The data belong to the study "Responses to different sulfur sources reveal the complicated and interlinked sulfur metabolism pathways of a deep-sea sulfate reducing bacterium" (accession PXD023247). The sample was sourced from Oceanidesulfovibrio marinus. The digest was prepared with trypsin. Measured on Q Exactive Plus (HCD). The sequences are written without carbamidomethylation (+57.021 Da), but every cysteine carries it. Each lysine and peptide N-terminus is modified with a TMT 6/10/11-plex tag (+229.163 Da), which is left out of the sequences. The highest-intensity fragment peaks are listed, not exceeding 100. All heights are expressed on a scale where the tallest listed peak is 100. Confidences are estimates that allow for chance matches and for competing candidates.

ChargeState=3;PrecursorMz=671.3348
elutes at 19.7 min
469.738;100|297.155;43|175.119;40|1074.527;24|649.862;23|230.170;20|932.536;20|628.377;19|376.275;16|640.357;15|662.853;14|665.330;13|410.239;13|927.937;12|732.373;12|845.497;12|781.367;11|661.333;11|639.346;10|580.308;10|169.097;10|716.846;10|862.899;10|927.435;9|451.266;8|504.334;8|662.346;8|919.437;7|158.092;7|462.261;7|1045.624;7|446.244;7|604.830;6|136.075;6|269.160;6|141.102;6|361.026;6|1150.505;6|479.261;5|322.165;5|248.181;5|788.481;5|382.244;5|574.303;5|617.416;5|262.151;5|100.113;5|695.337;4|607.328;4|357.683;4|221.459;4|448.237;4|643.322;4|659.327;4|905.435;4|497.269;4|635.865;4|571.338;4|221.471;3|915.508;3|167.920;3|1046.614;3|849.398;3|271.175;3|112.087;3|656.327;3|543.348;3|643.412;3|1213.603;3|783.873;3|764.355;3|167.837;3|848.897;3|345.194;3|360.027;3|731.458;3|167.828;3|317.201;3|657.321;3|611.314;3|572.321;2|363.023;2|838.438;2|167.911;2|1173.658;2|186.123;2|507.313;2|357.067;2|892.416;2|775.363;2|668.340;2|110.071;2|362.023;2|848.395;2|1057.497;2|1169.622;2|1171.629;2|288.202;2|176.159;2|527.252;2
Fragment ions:
175.119: y1
288.202: y2
451.266: y3
580.308: y4
695.337: y5
469.738: y7++
527.252: y8++
783.873: y13++
848.395: y14++
317.201: b1
446.244: b2
574.303: b3
661.333: b4
732.373: b5
1074.527: b8
659.327: b10++
716.846: b11++
781.367: b12++
862.899: b13++
919.437: b14++
158.092: y1-NH3
271.175: y2-NH3
1150.505: y9-NH3
775.363: y13-NH3++
643.322: b4-H2O
1057.497: b8-NH3
665.330: p-H2O+++
112.087: imm R-NH3
136.075: imm Y
230.170: tag ion
848.897: y14++ isotope
849.398: y14++ 2nd isotope
Leading candidate: SEQSALNDSRDEYLR, very strong, 99%
Chemical formula: C80[13C]4H135N24[15N]O32
Matched intensity: 45%
Cleavages seen: 12 of 14
Precursor neutral mass: 2010.983 Da